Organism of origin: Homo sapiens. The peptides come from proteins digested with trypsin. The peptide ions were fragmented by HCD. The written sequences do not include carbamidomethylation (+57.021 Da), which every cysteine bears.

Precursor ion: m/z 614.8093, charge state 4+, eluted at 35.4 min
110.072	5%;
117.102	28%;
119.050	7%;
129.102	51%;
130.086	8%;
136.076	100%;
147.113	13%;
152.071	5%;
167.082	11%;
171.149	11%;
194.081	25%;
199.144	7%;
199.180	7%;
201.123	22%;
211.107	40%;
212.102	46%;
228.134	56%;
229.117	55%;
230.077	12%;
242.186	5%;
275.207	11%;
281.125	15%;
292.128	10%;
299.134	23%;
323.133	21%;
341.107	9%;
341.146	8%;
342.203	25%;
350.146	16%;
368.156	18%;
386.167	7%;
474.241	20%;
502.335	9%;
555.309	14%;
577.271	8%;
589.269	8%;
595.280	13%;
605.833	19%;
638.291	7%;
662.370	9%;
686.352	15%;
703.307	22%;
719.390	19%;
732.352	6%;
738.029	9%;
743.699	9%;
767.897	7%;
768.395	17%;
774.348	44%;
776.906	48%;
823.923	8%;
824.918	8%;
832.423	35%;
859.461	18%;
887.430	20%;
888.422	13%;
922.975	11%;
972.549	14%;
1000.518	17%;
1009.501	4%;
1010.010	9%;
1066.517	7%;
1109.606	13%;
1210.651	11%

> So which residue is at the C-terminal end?
Lysine (K)

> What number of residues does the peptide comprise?
21 residues in total.

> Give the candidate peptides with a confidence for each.
VQPNSSYQN[Deamidated]NITHLNNENLKK, 85% or VQPNSSYQNN[Deamidated]ITHLNNENLKK, 10%

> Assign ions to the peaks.
110.072: immonium H, 129.102: y_1-H2O, 130.086: y_1-NH3, 136.076: immonium Y, 147.113: y_1, 211.107: b_2-NH3, 212.102: PN internal, 228.134: b_2, 230.077: N[Deamidated]N internal, 242.186: LK internal, 275.207: y_2, 281.125: PNS-H2O internal, 292.128: YQ internal, 299.134: PNS internal, 386.167: PNSS internal, 502.335: y_4, 555.309: y_9^2, 595.280: b_6-H2O, 605.833: y_10^2, 662.370: y_11^2, 719.390: y_12^2, 743.699: y_19^3, 767.897: y_13-H2O^2, 768.395: y_13-NH3^2, 776.906: y_13^2, 832.423: y_14-NH3^2, 859.461: y_7, 972.549: y_8, 1009.501: y_17^2, 1010.010: y_17^2+i, 1066.517: y_18^2, 1109.606: y_9, 1210.651: y_10

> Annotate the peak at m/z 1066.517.
Peak at m/z 1066.517, assigned y_18^2: the last 18 residues (NSSYQNNITHLNNENLKK), charge 2+.

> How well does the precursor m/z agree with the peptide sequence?
theoretical_mz=614.8096; error=-0.4 ppm.